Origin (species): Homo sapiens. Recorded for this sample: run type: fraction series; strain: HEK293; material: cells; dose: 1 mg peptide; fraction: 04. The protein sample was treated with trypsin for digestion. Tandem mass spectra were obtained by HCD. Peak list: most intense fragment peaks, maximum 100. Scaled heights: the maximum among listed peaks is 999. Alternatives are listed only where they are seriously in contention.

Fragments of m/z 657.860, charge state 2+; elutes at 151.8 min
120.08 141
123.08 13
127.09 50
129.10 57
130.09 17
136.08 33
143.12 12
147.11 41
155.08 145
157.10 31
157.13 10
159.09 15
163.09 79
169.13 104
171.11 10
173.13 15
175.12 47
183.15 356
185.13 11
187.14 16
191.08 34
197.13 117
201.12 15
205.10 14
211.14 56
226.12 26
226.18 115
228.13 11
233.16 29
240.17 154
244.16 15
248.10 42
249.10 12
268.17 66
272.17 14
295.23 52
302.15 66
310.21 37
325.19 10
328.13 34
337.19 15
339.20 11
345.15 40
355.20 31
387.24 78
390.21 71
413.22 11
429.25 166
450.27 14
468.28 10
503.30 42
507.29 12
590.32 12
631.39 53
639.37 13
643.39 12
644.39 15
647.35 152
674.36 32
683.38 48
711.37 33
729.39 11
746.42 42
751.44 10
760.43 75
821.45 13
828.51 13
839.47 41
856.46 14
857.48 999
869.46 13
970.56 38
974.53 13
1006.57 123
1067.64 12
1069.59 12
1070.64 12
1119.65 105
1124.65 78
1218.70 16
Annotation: 147.11 y(1); 390.21 y(3); 503.30 y(4); 590.32 y(5); 647.35 y(6); 760.43 y(7); 857.48 y(8); 429.25 y(8)(2+); 970.56 y(9); 1067.64 y(10); 1124.65 y(11); 191.08 b(1); 248.10 b(2); 345.15 b(3); 129.10 y(1)-H2O; 130.09 y(1)-NH3; 839.47 y(8)-H2O; 163.09 a(1); 127.09 internal GP-CO; 143.12 internal LG-CO; 155.08 internal GP; 171.11 internal LG; 173.13 internal SL-CO; 183.15 internal PI-CO; 201.12 internal SL; 211.14 internal PI; 268.17 internal GPI; 355.20 internal PLGS; 468.28 internal PLGSL; 120.08 F immonium; 159.09 W immonium
Best candidate: (carb)-FGPIPLGSLGWK - 99%
PTMs: carbamylation on the N-terminus
Chemical formula: C64H95N15O15
Calculated monoisotopic mass: 1313.7132 Da
Matched intensity: 63%
Bond coverage: 10 of 11
Measured neutral mass: 1313.705 Da
Order not shown by the fragments: G10-W11
Looks chimeric with: PVIFLDVFLPR [z=2] - 175.12 y(1); 197.13 b(2); 272.17 y(2); 310.21 b(3); 631.39 y(5); 746.42 y(6); 1006.57 y(8); 1119.65 y(9)